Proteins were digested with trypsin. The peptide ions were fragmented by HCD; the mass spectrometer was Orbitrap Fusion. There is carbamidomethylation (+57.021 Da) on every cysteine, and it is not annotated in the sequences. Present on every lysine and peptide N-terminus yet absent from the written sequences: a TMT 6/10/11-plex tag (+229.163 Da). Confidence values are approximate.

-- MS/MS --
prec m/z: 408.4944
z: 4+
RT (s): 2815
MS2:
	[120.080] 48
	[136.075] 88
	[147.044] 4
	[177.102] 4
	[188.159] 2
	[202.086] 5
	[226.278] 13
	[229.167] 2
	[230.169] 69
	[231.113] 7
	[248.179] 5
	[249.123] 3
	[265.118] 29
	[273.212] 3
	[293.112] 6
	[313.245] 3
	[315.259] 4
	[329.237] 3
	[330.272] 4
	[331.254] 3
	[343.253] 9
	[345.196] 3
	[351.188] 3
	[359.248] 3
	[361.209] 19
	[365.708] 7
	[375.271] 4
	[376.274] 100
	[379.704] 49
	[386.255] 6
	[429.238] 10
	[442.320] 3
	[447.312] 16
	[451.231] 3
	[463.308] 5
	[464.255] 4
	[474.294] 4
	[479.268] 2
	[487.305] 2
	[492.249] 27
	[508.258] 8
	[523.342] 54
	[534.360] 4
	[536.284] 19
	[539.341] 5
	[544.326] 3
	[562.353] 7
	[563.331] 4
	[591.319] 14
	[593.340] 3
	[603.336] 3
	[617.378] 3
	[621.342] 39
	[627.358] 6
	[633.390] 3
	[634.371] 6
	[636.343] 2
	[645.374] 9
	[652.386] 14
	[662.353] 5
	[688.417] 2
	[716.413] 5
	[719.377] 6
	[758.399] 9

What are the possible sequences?
DYIHVVDLAK (firm, 99%)

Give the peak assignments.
[(376.274, "y1"), (136.075, "immonium Y"), (230.169, "intact tag"), (379.704, "b4^2"), (621.342, "b3"), (536.284, "b7^2"), (447.312, "y2"), (429.238, "b5^2"), (758.399, "b4"), (508.258, "b2"), (562.353, "y8^2"), (451.231, "int(HVVD)"), (345.196, "b1"), (603.336, "b3-18"), (359.248, "y1-17")]